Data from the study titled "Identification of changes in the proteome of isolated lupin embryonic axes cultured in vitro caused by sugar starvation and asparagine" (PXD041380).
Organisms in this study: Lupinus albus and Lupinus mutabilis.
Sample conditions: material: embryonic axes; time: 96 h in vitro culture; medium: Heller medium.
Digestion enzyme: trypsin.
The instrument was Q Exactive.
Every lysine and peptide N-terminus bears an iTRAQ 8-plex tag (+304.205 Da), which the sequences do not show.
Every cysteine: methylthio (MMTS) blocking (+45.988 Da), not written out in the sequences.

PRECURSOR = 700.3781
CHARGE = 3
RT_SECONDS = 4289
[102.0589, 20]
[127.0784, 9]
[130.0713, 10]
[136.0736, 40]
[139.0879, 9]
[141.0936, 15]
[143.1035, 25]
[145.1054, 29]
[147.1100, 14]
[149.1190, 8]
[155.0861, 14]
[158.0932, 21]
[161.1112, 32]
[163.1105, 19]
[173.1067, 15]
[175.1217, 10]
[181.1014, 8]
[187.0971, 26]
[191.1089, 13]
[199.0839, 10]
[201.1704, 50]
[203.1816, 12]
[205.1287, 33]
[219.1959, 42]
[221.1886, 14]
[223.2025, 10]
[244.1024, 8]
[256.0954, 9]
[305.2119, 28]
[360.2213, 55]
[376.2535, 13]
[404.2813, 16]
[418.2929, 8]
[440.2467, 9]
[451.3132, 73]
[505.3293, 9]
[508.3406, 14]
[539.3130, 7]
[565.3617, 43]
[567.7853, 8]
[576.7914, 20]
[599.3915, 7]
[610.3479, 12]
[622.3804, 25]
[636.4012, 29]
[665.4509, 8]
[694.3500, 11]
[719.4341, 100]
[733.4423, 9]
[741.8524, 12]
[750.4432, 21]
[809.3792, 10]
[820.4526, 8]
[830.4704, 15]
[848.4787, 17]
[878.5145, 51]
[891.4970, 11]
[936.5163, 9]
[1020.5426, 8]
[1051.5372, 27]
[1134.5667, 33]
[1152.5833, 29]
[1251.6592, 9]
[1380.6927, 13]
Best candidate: FLANEGDTVEPGNK, very high, 98%
PTMs: only the fixed ones
Chemical formula: C78[13C]14H147N23[15N]2O30
Calculated monoisotopic mass: 2098.1156 Da
Bonds covered: 10 of 13
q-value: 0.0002
Precursor neutral mass: 2098.112 Da
Order not shown by the fragments: F1-L2, E5-G6, G12-N13
Peak annotations: 305.2119 tag ion | 360.2213 y4²⁺ | 451.3132 y1 | 565.3617 b2 | 622.3804 y3 | 636.4012 b3 | 719.4341 y4 | 750.4432 b4 | 830.4704 y5-H2O | 848.4787 y5 | 936.5163 b6 | 1051.5372 b7 | 1134.5667 b8-H2O | 1152.5833 b8 | 1251.6592 b9 | 1380.6927 b10